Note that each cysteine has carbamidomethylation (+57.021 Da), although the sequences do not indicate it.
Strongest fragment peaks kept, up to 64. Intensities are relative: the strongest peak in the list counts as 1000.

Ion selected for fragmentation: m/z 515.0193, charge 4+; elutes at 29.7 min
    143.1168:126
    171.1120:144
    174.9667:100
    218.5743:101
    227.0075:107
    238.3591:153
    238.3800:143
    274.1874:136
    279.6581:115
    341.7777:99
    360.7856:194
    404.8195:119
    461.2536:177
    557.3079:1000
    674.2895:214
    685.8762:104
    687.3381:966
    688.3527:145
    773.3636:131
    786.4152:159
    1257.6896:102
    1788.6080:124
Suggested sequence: KATEEDVLEQKVPEATNR - probable, 90%
Mods: none; Chemical formula: C86H145N25O33; Precursor error: +2.2 ppm; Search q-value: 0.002; Residues the ladder does not order: K1-D6, L8-K11, P13-E14, A15-R18
Matched peaks: 461.2536 is y4+ | 674.2895 is b6+ | 687.3381 is y6+ | 773.3636 is b7+ | 786.4152 is y7+

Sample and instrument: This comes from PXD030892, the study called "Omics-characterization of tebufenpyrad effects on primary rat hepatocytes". Biological source: Rattus norvegicus. The study examines how the pesticide and mitochondrial complex I inhibitor tebufenpyrad affects liver cells using proteomics. Primary rat hepatocytes were exposed for 24 hours to tebufenpyrad or a DMSO solvent control in triplicate, and both cell lysates and culture media (secretome) were analysed. Sample details: treatment: vehicle (DMSO); dose: 0 µM (1% DMSO); time: 24 h. Proteins were proteolysed with trypsin. Instrument | Q Exactive.